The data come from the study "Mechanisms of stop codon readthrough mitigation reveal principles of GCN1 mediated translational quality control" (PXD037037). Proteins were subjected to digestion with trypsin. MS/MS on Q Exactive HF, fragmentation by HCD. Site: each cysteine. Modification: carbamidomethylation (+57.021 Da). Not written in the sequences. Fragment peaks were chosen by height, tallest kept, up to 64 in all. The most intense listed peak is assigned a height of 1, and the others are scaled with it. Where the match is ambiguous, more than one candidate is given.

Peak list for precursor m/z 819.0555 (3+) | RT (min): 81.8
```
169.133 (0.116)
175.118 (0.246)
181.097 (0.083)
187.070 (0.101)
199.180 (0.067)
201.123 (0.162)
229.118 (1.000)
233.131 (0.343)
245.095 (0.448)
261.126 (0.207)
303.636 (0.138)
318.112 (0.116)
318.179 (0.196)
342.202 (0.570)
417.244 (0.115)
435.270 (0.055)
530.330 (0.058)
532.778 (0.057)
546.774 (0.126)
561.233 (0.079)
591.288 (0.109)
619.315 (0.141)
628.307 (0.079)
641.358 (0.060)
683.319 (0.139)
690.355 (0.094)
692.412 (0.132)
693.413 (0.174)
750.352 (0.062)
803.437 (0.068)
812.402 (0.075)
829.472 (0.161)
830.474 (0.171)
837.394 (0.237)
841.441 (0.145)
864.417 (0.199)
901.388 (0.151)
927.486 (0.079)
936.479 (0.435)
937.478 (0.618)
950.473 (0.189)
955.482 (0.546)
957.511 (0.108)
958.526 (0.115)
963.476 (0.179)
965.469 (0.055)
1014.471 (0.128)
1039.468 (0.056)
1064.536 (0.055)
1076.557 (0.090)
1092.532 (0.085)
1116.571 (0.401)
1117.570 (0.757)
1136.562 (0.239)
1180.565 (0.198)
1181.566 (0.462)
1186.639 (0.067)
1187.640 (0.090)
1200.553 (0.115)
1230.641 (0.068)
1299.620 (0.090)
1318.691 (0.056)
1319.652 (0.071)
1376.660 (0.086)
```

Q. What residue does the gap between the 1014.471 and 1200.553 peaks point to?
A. Between the peaks lies a gap of 186.082, matching tryptophan (W), for which the residue mass is 186.079.

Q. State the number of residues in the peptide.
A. A total of 19 residues.

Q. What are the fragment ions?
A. y1 +R = 175.118, y5 = 683.319, y7 +SM = 901.388, y8 +L = 1014.471, y9 +W = 1200.553, b5 = 641.358, b7 +AE = 841.441, b8 +N = 955.482, b9 +H = 1092.532, b9++ = 546.774, b10++ +Y = 628.307, y5-CH4SO = 619.315, y7-CH4SO = 837.394, y8-CH4SO = 950.473, y10-CH4SO = 1299.620, b8-H2O = 937.478, b13-H2O++ = 812.402, a8 = 927.486

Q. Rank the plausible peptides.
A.
* RLEIEAENHYWLSMPYM[Oxidation]TR, probability 95%

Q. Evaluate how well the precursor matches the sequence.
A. m/z (calc) = 819.0560; error = -0.6 ppm.